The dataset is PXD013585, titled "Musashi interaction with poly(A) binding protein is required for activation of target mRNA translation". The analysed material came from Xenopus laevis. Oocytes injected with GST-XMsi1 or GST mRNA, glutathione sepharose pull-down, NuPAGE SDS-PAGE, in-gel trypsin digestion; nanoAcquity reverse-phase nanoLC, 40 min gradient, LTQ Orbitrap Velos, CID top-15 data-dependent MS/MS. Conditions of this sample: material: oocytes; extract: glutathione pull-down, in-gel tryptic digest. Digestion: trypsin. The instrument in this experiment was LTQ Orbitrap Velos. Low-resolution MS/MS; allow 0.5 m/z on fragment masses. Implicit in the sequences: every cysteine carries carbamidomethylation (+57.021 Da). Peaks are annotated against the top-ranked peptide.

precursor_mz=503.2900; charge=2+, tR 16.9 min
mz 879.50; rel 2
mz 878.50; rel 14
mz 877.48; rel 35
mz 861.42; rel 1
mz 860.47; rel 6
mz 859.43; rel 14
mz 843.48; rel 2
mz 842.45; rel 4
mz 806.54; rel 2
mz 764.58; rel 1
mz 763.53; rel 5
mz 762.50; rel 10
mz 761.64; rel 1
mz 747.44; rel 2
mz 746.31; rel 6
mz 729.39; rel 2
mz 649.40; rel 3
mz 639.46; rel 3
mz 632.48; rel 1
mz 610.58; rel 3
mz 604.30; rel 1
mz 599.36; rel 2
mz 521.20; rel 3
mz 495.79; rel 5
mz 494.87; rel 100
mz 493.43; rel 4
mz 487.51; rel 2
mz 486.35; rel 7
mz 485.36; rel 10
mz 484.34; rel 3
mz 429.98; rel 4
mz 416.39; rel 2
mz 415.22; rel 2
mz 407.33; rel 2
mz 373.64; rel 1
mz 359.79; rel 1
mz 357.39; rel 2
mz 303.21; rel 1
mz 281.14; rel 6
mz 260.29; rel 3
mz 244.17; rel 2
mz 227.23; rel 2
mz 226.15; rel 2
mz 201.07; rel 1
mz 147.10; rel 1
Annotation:
521.20,y4
649.40,y5 +K
485.36,b4
859.43,b7 +NLF
842.45,b7-NH3
843.48,b7-NH3 13C
860.47,b7 13C
Hits:
1. DLQKNLFK | 35%
2. EVKKTCIK | 35%
3. DLQKNFLK | 15%
4. DQLKNLFK | 5%
Neutral mass: 1004.565 Da